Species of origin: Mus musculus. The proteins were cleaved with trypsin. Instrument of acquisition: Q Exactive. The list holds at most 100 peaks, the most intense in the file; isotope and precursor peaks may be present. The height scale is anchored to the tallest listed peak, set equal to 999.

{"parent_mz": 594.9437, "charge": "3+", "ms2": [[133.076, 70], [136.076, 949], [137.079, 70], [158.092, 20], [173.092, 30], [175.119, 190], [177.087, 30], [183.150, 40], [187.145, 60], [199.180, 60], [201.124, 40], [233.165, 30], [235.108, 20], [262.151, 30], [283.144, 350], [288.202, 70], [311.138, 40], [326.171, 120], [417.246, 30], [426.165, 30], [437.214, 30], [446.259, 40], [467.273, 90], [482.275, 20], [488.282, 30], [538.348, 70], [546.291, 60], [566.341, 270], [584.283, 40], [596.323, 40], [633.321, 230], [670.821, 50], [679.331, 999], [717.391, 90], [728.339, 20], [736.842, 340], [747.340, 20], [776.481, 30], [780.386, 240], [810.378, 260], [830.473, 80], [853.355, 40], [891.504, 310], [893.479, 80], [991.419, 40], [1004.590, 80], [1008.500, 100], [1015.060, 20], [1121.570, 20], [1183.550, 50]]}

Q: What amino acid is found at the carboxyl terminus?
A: Arginine (R).

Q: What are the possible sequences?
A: YFDPLRN[+0.9840]EYFFDR
Probability correct: 95%

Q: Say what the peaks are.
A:
136.076 immonium Y
137.079 immonium Y isotope
158.092 y1-NH3+
175.119 y1+
283.144 a2+
311.138 b2+
326.171 int. DPL
426.165 b3+
437.214 y3+
482.275 int. DPLR
584.283 y4+
670.821 y10-NH3++
679.331 y10++
736.842 y11++
747.340 y5+
810.378 y12++
991.419 y7+